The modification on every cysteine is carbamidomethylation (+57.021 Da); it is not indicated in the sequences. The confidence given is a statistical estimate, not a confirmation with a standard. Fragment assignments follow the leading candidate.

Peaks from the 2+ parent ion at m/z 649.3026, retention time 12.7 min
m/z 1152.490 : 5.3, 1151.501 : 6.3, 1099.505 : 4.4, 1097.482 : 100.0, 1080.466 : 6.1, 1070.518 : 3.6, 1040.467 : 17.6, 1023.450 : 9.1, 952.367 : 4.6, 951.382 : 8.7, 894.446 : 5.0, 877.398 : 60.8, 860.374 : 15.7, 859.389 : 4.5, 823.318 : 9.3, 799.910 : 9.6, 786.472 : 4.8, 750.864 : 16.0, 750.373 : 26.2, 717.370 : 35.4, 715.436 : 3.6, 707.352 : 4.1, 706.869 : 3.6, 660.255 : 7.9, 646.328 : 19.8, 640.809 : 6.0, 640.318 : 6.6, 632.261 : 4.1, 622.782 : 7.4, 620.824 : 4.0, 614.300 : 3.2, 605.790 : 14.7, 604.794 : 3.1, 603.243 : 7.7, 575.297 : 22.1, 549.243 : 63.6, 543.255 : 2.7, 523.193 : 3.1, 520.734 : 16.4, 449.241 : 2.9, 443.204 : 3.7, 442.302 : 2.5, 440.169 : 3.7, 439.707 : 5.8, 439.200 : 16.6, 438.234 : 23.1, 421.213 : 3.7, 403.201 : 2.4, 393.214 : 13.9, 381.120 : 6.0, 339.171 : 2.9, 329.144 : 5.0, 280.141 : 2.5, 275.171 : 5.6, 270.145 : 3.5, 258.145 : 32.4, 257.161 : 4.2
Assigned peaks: 257.16 y2-H2O, 258.15 b3, 275.17 y2, 280.14 internal AAH, 381.12 internal GYC, 393.21 a4, 403.20 b4-H2O, 421.21 b4, 438.23 y3, 439.20 y7²⁺, 440.17 internal CAAH, 443.20 internal AAHY, 520.73 y8²⁺, 549.24 y9²⁺, 575.30 y4, 605.79 y10²⁺, 646.33 y5, 717.37 y6, 860.37 b8, 877.40 y7, 1023.45 b9, 1040.47 y8, 1080.47 y9-NH3, 1097.48 y9, 1151.50 b10
Possible identities:
  SLGYCAAHYQK | 0.99
Modified residues: only the fixed ones
Molecular formula: C57H84N16O17S
Monoisotopic mass: 1296.5921 Da
Cleavages seen: 10 of 10
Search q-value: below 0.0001
Taxon: Myxococcus xanthus
Precursor neutral mass: 1296.591 Da
Order taken from the database: none

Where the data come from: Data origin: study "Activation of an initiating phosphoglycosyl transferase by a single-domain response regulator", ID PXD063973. Biological source: Myxococcus xanthus DK 1622. Cells grown exponentially in 1% CTT broth; whole-cell SLS lysis, trypsin digest and DIA, or biotin labelling, streptavidin pull-down and on-bead digest with DDA; nanoLC C18, Orbitrap Exploris 480, HCD. Proteolysis: trypsin. MS2 spectra: HCD, acquired on Orbitrap Exploris 480.